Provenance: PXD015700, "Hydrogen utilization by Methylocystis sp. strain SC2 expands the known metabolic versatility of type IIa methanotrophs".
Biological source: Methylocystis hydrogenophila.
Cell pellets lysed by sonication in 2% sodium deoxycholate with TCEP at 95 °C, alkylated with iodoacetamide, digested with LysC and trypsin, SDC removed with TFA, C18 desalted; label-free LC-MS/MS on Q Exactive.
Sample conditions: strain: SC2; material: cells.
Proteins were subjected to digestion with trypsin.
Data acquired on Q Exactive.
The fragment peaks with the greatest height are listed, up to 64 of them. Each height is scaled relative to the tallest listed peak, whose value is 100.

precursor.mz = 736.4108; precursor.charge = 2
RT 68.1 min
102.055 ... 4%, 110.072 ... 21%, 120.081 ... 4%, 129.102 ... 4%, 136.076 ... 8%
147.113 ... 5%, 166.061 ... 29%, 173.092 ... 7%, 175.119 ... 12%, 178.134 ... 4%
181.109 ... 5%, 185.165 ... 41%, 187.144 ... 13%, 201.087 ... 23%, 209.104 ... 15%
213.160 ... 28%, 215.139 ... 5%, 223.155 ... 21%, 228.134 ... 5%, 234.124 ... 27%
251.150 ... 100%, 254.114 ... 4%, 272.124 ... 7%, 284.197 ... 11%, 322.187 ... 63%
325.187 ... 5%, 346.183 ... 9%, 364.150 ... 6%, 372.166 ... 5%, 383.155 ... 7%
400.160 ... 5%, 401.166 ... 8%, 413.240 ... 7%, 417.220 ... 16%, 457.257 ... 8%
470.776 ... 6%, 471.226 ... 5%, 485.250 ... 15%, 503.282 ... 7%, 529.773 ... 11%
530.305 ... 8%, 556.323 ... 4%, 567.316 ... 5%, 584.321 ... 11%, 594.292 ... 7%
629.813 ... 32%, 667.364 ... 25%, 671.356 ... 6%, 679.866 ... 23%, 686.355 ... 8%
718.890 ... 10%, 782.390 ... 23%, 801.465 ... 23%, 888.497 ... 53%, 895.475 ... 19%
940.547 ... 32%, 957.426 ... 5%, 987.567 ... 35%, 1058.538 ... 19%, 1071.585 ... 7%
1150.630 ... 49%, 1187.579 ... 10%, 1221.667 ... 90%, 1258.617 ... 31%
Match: LHAYVSPSLVVMR
Est. probability: 0.99
Elemental formula: C67H110N18O17S
Calculated monoisotopic mass: 1470.8017 Da
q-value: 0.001
From protein: Hydrogenase accessory protein (EHO51_17400, A0A3G8M8P1)
Position in protein: 85-97
Residues whose order the peaks leave open: P7-M12
Peak identities: y1 at 175.119 | y7 at 801.465 | y8 at 888.497 | y9 at 987.567 | y10 at 1150.630 | y11 at 1221.667 | y12 2+ at 679.866 | b2 at 251.150 | b3 at 322.187 | b4 at 485.250 | b5 at 584.321 | b6 at 671.356 | a2 at 223.155 | a4 at 457.257 | a5 at 556.323 | internal-HA-CO at 181.109 | internal-HA at 209.104 | internal-SPS-H2O at 254.114 | internal-SPS at 272.124 | internal-HAY at 372.166 | H immonium at 110.072 | Y immonium at 136.076
Probably co-isolated: VIAEYLDHLAGGGR [z=2] - b2 at 213.160 | b3 at 284.197 | y4 at 346.183 | b4 at 413.240 | y5 at 417.220 | y6 at 530.305 | y7 at 667.364 | y8 at 782.390 | y9 at 895.475 | y10 at 1058.538 | y11 at 1187.579 | y12 at 1258.617